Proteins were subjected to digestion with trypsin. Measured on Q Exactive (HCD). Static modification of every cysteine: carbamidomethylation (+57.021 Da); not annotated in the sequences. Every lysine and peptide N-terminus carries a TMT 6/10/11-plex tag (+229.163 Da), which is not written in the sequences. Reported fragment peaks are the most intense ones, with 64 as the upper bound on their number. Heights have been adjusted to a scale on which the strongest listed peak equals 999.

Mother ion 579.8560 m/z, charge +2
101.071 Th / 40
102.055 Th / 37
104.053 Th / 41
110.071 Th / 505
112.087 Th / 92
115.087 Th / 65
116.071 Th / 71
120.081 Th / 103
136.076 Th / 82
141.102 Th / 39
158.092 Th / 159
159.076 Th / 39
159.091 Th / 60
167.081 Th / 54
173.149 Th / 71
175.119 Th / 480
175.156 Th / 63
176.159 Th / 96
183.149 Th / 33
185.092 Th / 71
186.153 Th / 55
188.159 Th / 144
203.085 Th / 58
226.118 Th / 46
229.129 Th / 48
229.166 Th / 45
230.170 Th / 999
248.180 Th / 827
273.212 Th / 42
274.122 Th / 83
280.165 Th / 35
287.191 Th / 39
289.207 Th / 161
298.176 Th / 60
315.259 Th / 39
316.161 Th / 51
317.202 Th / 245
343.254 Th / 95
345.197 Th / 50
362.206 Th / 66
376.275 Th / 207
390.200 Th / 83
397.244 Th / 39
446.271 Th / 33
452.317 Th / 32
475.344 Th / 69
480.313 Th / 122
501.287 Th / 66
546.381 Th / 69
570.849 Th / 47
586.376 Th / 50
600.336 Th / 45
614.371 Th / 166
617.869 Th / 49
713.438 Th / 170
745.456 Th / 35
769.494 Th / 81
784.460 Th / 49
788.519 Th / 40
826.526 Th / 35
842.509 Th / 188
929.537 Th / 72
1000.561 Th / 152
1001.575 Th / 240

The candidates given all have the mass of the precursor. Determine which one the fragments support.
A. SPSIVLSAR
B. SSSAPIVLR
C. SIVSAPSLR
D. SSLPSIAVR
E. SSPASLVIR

A, namely SPSIVLSAR.

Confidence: 0.99
Peak assignments: 230.17 tag ion, 175.12 y1, 317.20 b1, 842.51 y8, 713.44 b5, 614.37 b4, 289.21 a1, 158.09 y1-17, 112.09 Imm-R-17, 501.29 b3, 298.18 internal PSI, 316.16 y3-17, 586.38 a4, 229.13 y2-17, 570.85 parent-18^2+, 397.24 internal PSIV, 745.46 y7, 826.53 b6, 280.17 internal PSI-18, 446.27 y4